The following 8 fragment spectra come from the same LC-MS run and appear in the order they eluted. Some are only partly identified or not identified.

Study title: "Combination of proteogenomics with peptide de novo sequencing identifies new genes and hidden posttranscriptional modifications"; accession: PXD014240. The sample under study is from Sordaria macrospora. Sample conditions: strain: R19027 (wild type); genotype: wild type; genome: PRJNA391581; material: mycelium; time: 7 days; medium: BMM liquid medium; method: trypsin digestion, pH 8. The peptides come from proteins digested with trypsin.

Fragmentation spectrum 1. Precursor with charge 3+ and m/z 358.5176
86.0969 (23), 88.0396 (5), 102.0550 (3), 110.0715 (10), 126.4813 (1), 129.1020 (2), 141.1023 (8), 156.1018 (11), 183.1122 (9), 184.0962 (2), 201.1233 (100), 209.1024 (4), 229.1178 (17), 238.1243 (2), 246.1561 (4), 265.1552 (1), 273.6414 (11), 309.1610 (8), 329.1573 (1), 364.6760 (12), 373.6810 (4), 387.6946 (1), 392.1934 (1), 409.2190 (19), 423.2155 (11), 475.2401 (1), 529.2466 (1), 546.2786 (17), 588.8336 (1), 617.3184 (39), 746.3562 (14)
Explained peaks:
86.10,Imm-L/I
88.04,a(1)
102.06,Imm-E
110.07,Imm-H
201.12,a(2)
209.10,internal AH
229.12,b(2)
246.16,y(2)
273.64,y(4)++
309.16,y(5)++
364.68,y(6)-H2O++
373.68,y(6)++
392.19,y(3)-NH3
409.22,y(3)
423.22,y(7)++
529.25,y(4)-NH3
546.28,y(4)
617.32,y(5)
746.36,y(6)
Sequence: DIVEAHYRA
Certainty: secure
PTMs: none; Matched intensity: 88%; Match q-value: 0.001; From protein: Glutamine synthetase (SMACR_09041, A0A8S8ZJC2); Protein's organism: Sordaria macrospora; Specificity: one end was not made by the enzyme; Residues whose order the peaks leave open: D1-I2, R8-A9

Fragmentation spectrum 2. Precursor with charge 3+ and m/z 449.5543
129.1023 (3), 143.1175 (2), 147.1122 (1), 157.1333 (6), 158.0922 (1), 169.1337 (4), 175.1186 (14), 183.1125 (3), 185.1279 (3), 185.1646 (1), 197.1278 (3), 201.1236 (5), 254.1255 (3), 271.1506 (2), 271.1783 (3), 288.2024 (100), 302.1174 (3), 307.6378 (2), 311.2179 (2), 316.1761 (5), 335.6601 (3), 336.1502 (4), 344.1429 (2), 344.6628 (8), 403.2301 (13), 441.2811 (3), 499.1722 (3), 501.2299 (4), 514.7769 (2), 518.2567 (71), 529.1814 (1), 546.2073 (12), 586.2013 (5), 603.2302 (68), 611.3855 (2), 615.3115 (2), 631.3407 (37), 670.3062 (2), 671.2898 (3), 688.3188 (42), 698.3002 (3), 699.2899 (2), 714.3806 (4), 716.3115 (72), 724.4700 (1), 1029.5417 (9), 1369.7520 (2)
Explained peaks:
158.09,y(1)-NH3
175.12,y(1)
254.13,b(2)-NH3
271.15,b(2)
271.18,y(2)-NH3
288.20,y(2)
302.12,b(5)++
316.18,y(5)++
344.14,internal IN[+0.9840]D
403.23,y(3)
501.23,y(4)-NH3
518.26,y(4)
529.18,b(4)-NH3
546.21,b(4)
586.20,b(5)-NH3
603.23,b(5)
631.34,y(5)
688.32,a(6)
698.30,b(6)-H2O
699.29,b(6)-NH3
716.31,b(6)
Sequence: NRC[+57.0215]DGLIN[+0.9840]DIR
Certainty: secure
PTMs: carbamidomethylation on C3 and deamidation on N8; Matched intensity: 85%; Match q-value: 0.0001; From protein: Glutamate decarboxylase (SMACR_12755, A0A8S8ZNC3); Protein's organism: Sordaria macrospora; Residues whose order the peaks leave open: N1-R2, C3-D4

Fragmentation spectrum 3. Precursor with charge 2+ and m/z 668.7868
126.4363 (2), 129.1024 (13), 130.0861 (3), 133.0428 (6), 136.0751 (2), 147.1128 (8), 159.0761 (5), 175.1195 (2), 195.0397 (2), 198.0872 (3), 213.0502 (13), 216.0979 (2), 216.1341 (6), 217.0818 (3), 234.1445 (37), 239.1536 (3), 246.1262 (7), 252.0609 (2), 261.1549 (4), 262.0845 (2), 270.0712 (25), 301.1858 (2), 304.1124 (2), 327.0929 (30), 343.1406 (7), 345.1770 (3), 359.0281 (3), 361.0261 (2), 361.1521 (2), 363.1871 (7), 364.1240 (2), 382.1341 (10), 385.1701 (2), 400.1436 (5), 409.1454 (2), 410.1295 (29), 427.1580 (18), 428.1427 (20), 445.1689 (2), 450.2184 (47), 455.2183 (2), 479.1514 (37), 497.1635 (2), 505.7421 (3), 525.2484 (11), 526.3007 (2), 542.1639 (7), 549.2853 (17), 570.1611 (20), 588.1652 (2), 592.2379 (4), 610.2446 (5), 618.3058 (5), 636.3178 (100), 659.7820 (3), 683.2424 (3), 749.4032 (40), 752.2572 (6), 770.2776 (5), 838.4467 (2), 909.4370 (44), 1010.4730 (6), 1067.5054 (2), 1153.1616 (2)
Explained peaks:
129.10,y(1)-H2O
130.09,y(1)-NH3
133.04,Imm-C(cam)
147.11,y(1)
159.08,internal GT
195.04,b(2)-H2O
198.09,internal GGT-H2O
213.05,b(2)
216.10,internal GGT
216.13,y(2)-H2O
217.08,internal SE
234.14,y(2)
252.06,b(3)-H2O
262.08,internal TC[+57.0215]
270.07,b(3)
304.11,internal SES
327.09,b(4)
343.14,internal C[+57.0215]IS-H2O
345.18,y(3)-H2O
361.15,internal C[+57.0215]IS
363.19,y(3)
400.14,a(5)
410.13,b(5)-H2O
428.14,b(5)
450.22,y(4)
455.22,y(8)++
505.74,y(9)++
525.25,y(10)-H2O++
549.29,y(5)
570.16,b(6)-H2O
588.17,b(6)
618.31,y(6)-H2O
636.32,y(6)
659.78,precursor-H2O++
683.24,b(7)-H2O
749.40,y(7)
770.28,b(8)-H2O
909.44,y(8)
1010.47,y(9)
1067.51,y(10)
Sequence: DN[-17.0265]GGTC[+57.0215]ISVSESK
Certainty: favoured

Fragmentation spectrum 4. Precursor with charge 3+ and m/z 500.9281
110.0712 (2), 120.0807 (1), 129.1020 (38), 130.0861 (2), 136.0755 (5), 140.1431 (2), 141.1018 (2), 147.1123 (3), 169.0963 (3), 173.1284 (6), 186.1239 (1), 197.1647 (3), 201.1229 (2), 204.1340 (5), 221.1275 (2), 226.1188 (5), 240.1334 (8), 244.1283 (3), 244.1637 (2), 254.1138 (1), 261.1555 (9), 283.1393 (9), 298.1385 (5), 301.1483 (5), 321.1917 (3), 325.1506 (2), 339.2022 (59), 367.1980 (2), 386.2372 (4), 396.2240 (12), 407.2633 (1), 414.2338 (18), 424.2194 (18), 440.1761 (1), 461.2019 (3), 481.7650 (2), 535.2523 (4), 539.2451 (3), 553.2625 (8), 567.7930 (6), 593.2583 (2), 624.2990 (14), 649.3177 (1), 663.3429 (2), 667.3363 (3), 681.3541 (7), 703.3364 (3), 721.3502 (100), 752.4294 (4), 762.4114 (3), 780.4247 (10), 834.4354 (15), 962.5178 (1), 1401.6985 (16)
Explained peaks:
129.10,y(1)-H2O
130.09,y(1)-NH3
136.08,Imm-Y
147.11,y(1)
169.10,a(2)
186.12,y(2)-H2O
204.13,y(2)
226.12,a(3)
244.13,y(3)-NH3
254.11,b(3)
261.16,y(3)
298.14,internal PAE
301.15,internal GDK
325.15,internal D[-18.0106]GLG
339.20,a(4)
367.20,b(4)
396.22,a(5)
414.23,internal LGDK
424.22,b(5)
461.20,internal PAEY
481.77,y(9)++
535.25,y(5)-H2O
539.25,b(6)
553.26,y(5)
567.79,y(11)++
624.30,y(6)
649.32,b(13)++
667.34,b(7)
703.34,y(7)-H2O
721.35,y(7)
752.43,a(8)
762.41,b(8)-H2O
780.42,b(8)
834.44,y(8)
1401.70,y(14)
Sequence: VD[-18.0106]GLGDKLPAEYGGK
Certainty: probable
PTMs: dehydration on D2; Matched intensity: 87%; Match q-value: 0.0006; From protein: Phosphatidylinositol transfer protein SFH5 (SMACR_03640, A0A8S8ZAY3); Protein's organism: Sordaria macrospora; Residues whose order the peaks leave open: D2-G3, E11-Y12

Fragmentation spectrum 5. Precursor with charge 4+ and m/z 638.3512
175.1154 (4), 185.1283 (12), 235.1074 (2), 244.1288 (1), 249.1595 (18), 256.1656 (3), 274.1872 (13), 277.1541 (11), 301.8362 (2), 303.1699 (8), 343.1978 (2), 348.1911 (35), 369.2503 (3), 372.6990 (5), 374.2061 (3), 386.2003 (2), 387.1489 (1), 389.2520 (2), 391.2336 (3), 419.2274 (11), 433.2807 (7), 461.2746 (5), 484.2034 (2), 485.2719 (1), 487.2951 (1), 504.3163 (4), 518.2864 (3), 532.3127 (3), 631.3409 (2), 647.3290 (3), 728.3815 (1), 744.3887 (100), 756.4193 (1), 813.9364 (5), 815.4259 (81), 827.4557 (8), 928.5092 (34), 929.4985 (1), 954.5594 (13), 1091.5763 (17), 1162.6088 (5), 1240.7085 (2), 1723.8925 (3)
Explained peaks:
244.13,b(3)
274.19,y(2)
343.20,b(4)
631.34,y(5)
647.33,b(14)-NH3++
756.42,b(8)
813.94,y(15)++
827.46,b(9)
954.56,y(8)
1091.58,b(12)-NH3
1240.71,y(11)
1723.89,y(16)
Sequence: VSGVVKDAAPPSSN[+0.9840]GTKPILIEDVR
Certainty: probable
PTMs: deamidation on N14; Matched intensity: 16%; From protein: Uncharacterized protein (SMACR_12071, A0A8S8ZY69); Protein's organism: Sordaria macrospora; Residues whose order the peaks leave open: V1-G3, V5-A8, P11-N14, G15-K17, P18-L20, I21-D23, V24-R25

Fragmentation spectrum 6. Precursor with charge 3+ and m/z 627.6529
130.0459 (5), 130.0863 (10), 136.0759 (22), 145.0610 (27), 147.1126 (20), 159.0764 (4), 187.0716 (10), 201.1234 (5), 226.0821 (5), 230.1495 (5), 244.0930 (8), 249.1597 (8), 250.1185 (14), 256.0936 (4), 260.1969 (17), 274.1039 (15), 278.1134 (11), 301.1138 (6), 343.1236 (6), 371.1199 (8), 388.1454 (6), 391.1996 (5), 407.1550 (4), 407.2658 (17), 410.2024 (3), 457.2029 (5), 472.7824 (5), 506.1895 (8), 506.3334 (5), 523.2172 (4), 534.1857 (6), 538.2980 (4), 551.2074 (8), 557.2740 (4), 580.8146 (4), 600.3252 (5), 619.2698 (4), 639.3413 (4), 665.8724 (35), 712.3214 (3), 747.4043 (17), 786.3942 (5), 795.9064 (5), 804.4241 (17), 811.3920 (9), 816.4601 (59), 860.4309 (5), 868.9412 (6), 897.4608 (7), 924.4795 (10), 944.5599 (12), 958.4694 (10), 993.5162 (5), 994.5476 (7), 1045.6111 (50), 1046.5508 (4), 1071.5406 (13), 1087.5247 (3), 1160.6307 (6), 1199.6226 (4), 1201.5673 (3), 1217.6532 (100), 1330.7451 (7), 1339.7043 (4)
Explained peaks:
130.09,y(1)-NH3
136.08,Imm-Y
145.06,b(2)
147.11,y(1)
159.08,internal GE-CO
187.07,internal GE
226.08,internal EN-H2O
230.15,internal TK
244.09,internal EN
250.12,internal NY-CO
256.09,b(3)-H2O
260.20,y(2)
274.10,b(3)
278.11,internal NY
301.11,internal GEN
371.12,b(4)-NH3
388.15,b(4)
391.20,internal NYI
407.16,internal ENY
407.27,y(3)
472.78,y(9)++
506.33,y(4)
523.22,a(5)
534.19,b(5)-NH3
551.21,b(5)
580.81,y(11)++
600.33,y(12)-H2O++
665.87,y(13)++
747.40,y(14)++
795.91,y(15)-NH3++
804.42,y(15)++
816.46,y(8)
860.43,y(16)-NH3++
868.94,y(16)++
897.46,y(17)++
944.56,y(9)
1045.61,y(10)
1160.63,y(11)
1217.65,y(12)
1330.75,y(13)
Sequence: SGENYIGDTKGD[-18.0106]GVVFLK
Certainty: favoured

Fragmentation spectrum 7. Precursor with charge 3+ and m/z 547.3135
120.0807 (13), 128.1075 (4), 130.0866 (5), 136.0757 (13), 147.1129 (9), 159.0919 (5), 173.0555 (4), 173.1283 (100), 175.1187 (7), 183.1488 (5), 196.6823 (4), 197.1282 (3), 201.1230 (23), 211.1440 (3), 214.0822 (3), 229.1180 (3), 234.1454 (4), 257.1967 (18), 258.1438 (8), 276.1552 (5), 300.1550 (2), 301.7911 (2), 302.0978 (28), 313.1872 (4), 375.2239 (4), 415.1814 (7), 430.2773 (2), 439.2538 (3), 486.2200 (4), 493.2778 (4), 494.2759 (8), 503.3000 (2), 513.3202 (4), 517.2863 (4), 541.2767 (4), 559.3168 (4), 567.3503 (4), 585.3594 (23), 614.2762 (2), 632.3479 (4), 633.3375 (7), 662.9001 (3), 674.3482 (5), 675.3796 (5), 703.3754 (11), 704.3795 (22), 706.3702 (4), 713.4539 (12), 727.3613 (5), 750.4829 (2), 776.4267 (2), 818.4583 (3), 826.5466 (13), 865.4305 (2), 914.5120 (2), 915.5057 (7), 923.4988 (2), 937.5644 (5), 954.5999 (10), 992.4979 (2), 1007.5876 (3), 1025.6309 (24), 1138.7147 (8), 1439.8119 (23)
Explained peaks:
130.09,y(1)-NH3
147.11,y(1)
173.06,internal N[+0.9840]G
173.13,a(2)
183.15,internal PL-CO
201.12,b(2)
211.14,internal PL
229.12,internal VE
258.14,y(2)-H2O
276.16,y(2)
300.16,internal GEI
302.10,internal N[+0.9840]GE
313.19,internal IAQ
375.22,y(3)
415.18,internal N[+0.9840]GEI
439.25,internal PLVE
513.32,y(9)++
567.35,y(5)-H2O
585.36,y(5)
662.90,y(12)++
713.45,y(6)
826.55,y(7)
937.56,y(8)-NH3
954.60,y(8)
1025.63,y(9)
1138.71,y(10)
1439.81,y(13)
Sequence: TVN[+0.9840]GEIAQLKPLVEK
Certainty: secure
PTMs: deamidation on N3; Matched intensity: 63%; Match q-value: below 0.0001; From protein: EDE1 protein (SMACR_08160, A0A8S8ZCT8); Protein's organism: Sordaria macrospora; Residues whose order the peaks leave open: T1-V2, G4-E5, P11-L12

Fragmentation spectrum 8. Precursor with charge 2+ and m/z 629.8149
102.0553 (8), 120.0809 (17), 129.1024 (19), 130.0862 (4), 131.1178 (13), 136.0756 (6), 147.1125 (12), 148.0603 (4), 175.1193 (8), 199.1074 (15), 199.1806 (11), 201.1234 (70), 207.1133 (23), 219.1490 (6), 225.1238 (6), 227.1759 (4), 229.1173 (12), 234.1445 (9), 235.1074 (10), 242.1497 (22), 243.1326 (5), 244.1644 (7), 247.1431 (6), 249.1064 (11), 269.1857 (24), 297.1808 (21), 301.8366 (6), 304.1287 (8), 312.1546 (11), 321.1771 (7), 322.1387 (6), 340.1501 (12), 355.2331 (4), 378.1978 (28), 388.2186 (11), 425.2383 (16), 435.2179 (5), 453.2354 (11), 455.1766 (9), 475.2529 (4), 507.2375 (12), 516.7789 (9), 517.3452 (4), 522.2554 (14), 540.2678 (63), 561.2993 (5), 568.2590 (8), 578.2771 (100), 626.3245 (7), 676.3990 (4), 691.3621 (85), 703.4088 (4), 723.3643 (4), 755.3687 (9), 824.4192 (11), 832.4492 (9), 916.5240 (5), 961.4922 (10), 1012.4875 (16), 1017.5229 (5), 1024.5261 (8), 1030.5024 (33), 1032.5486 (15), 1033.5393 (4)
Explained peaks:
102.06,Imm-E
129.10,y(1)-H2O
130.09,y(1)-NH3
147.11,y(1)
199.18,internal LI-CO
201.12,a(2)
225.12,internal EL-H2O
227.18,internal LI
229.12,b(2)
234.14,y(2)
243.13,internal EL
321.18,y(3)
322.14,internal LN[-17.0265]E-H2O
340.15,internal LN[-17.0265]E
378.20,y(4)
453.24,internal LN[-17.0265]EL
455.18,b(4)
507.24,y(5)
540.27,a(5)
568.26,b(5)
578.28,y(6)
691.36,y(7)
1012.49,y(10)-H2O
1030.50,y(10)
Sequence: DLN[-17.0265]ELIAEGSSK
Certainty: favoured